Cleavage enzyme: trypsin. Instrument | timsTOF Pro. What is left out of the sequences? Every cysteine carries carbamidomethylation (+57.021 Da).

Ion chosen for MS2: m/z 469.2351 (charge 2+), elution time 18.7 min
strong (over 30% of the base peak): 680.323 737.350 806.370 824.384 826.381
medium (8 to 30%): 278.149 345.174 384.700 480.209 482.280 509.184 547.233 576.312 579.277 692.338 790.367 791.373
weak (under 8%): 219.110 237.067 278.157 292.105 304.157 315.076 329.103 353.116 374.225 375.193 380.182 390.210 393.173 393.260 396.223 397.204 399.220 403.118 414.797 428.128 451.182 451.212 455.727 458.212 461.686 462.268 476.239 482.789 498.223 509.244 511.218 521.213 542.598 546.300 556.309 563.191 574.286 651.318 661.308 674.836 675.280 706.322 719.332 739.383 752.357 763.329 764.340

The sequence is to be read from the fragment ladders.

A precursor at m/z 469.2351 with charge 2+ means a neutral mass of 936.456 Da.

y ions read from the C-terminal end; the starting point is water plus a proton (19.018):
y2 278.157: +259.139 = possibly K + M (order not shown)
y3 393.173: +115.016 = D
y4 480.209: +87.036 = S
y5 579.277: +99.068 = V
y6 680.323: +101.046 = T
y7 737.350: +57.027 = G
y8 824.384: +87.034 = S
From the end of the y ladder to the whole peptide (MH+): 113.08 = L/I

Result: LSGTVSD(259.139 Da), incomplete where a mass is shown. Mass does not tell L from I, so L stands for either.

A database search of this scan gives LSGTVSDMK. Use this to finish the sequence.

MK accounts for the 259.139 gap (calc. 259.135).
Peptide mass: 936.459 Da (calculated).

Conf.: 0.99
Interpreted peaks: 278.157 = y2 +MK, 393.173 = y3 +D, 480.209 = y4 +S, 579.277 = y5 +V, 680.323 = y6 +T, 737.350 = y7 +G, 824.384 = y8 +S, 791.373 = b8, 719.332 = y7-H2O, 806.370 = y8-H2O, 345.174 = int SGTV